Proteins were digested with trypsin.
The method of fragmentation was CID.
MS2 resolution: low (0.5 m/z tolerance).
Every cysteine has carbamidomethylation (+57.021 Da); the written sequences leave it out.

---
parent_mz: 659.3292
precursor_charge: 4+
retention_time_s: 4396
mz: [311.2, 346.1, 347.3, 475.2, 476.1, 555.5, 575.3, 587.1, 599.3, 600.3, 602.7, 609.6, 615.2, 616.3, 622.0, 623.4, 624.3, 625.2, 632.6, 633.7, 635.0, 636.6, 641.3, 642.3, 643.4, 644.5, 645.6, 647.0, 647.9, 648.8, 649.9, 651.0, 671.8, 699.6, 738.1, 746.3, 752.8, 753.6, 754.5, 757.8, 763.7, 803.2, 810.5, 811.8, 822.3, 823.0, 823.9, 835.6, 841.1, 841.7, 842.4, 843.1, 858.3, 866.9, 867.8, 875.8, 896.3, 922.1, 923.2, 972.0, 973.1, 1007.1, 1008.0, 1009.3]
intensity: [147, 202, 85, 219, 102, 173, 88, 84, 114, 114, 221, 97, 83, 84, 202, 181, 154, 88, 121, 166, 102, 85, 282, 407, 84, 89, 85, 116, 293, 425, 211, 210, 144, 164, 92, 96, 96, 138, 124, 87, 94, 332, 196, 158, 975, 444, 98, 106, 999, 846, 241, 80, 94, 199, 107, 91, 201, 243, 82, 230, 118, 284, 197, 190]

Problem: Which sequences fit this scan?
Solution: {"LGGPVDILHLDAHPDIYDAFEGNR": "confident"}

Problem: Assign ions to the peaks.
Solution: 346.1 = y(3), 475.2 = y(4), 648.8 = y(11)(2+), 752.8 = y(13)(2+), 810.5 = y(14)(2+), 866.9 = y(15)(2+), 803.2 = y(21)(3+), 822.3 = y(22)(3+), 841.1 = y(23)(3+), 1007.1 = b(19)(2+)

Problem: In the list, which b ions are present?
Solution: b19.

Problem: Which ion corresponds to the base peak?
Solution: Identity of m/z 841.1: y(23)(3+) - the last 23 residues (GGPVDILHLDAHPDIYDAFEGNR), charge 3+.

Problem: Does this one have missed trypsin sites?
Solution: No missed cleavages.